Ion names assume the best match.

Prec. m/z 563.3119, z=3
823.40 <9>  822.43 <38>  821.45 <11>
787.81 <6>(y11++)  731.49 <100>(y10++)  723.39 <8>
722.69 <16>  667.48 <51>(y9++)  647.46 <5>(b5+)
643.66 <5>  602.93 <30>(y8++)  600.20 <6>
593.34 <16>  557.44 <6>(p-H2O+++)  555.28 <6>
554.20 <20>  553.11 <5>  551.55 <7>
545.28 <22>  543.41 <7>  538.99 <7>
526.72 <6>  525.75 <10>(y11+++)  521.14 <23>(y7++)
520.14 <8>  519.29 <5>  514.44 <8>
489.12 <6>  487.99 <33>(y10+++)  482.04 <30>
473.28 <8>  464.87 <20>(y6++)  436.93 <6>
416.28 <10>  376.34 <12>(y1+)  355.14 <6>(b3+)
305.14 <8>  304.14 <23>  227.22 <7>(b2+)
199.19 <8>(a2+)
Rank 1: ILQEYITQEGHK[TMT6plex] (99%)
Modified residues: a TMT 6/10/11-plex tag on K12 | Elemental formula: C73[13C]4H123N18[15N]O23 | Calculated mass: 1686.9144 Da | Precursor mass error: -0.3 ppm | Intensity explained: 51% | Cleavages seen: 7 of 11 | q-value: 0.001 | Protein match: AP-1 complex subunit mu-1 (AP1M1, Q9BXS5) | Position in protein: 130-141 | Species: Homo sapiens | Observed mass: 1686.914 Da

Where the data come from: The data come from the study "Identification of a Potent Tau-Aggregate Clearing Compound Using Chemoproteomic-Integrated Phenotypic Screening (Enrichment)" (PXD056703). The sample was sourced from Homo sapiens. The sample: strain: SH-SY5Y; material: cell lysate; extract: streptavidin enrichment of probe-labelled proteins. Digest: trypsin. The instrument in this experiment was Orbitrap Fusion Lumos; ions were fragmented by CID. Fragments were measured at unit resolution, so match them within 0.5 m/z.